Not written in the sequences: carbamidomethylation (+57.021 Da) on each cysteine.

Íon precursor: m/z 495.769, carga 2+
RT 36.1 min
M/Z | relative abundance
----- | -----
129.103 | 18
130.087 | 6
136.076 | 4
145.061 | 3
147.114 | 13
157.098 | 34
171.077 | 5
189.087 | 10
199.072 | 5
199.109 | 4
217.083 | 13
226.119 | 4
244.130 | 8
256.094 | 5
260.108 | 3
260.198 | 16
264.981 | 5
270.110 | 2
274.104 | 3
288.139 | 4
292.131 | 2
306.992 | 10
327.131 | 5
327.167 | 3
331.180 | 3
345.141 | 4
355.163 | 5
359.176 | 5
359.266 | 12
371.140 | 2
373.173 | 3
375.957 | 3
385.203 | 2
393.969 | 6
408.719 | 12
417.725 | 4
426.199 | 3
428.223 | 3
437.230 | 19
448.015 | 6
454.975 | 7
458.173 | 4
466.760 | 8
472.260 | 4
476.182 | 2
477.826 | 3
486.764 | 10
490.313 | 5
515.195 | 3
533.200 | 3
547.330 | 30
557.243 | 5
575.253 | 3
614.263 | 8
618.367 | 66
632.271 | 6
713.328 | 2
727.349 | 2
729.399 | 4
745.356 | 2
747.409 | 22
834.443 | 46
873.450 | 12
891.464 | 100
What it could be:
#1 VGSEAGMVLK (confidence 99%)
Calculated mass: 989.5216 Da
Share of listed intensity explained: 83%
Backbone bonds with an ion: 9 of 9
Organism: Homo sapiens
Measured neutral mass: 989.523 Da
Annotation: y1 147.114 | y2 260.198 | y3 359.266 | y4 490.313 | y5 547.330 | y6 618.367 | y7 747.409 | y8 834.443 | y8++ 417.725 | y9 891.464 | b2 157.098 | b3 244.130 | b4 373.173 | b7 632.271 | y1-NH3 130.087 | y7-H2O 729.399 | y8-H2O++ 408.719 | y9-H2O 873.450 | y9-H2O++ 437.230 | b3-H2O 226.119 | b4-H2O 355.163 | b5-H2O 426.199 | b7-H2O 614.263 | b8-H2O 713.328 | a2 129.103 | precursor-H2O++ 486.764 | GS internal 145.061 | SE-CO internal 189.087 | SE-H2O internal 199.072 | SE internal 217.083 | GSE-H2O internal 256.094 | AGM internal 260.108 | GSE internal 274.104 | GMV internal 288.139 | GSEA internal 345.141 | AGMV internal 359.176

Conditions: Sample origin: Homo sapiens. These are HCD spectra.